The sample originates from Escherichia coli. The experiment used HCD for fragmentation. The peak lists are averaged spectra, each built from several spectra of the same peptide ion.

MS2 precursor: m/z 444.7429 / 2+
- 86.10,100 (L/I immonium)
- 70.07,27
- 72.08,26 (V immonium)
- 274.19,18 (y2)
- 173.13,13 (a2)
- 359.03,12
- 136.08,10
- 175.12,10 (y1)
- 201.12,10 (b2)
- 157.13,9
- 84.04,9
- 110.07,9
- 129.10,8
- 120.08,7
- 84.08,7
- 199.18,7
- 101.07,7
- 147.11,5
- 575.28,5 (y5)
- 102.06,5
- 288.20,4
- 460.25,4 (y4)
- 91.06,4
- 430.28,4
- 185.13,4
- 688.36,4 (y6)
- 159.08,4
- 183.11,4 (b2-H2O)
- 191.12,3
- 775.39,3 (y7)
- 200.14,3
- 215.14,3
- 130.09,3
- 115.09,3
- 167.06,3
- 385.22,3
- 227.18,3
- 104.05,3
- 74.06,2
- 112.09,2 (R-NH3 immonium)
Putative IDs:
#1 LSLDADVR [high]
Formula: C37H65N11O14; Backbone bonds with an ion: 6 of 7; Stretches of unproven order: A5-D6